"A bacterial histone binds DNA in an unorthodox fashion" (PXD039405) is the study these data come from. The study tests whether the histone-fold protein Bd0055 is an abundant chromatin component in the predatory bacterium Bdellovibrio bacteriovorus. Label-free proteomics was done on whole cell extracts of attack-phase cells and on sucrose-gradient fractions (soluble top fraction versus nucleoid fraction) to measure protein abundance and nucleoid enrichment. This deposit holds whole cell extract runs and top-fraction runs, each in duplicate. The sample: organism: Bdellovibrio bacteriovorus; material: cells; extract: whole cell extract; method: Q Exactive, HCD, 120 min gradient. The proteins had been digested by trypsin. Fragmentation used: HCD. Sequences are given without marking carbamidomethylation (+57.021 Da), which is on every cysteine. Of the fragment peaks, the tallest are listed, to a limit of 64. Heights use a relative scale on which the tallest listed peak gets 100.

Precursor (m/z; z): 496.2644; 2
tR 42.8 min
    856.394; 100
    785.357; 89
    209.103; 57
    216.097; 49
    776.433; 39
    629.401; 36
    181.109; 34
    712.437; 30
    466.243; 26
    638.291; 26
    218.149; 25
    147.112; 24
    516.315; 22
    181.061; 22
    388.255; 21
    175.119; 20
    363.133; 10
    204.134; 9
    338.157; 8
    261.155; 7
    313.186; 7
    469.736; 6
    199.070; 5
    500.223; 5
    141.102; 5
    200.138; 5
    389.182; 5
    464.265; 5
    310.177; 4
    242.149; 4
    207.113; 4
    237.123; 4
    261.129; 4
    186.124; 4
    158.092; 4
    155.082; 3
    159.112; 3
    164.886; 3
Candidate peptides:
1. SQM[Oxidation]LQAVAK (prob. 99%)
PTMs: oxidation on M3; Theoretical neutral mass: 990.5168 Da; Precursor mass error: -2.6 ppm; Backbone bonds with an ion: 6 of 8; Observed mass: 990.514 Da
Fragment assignments:
| m/z | ion |
|---|---|
| 147.112 | y1+ |
| 218.149 | y2+ |
| 388.255 | y4+ |
| 516.315 | y5+ |
| 629.401 | y6+ |
| 776.433 | y7+ |
| 216.097 | b2+ |
| 363.133 | b3+ |
| 200.138 | y2-H2O+ |
| 712.437 | y7-CH4SO+ |
| 199.070 | b2-NH3+ |
| 464.265 | precursor-CH4SO++ |
| 242.149 | int(AVA) |
| 313.186 | int(LQA) |
| 389.182 | int(QM[Oxidation]L) |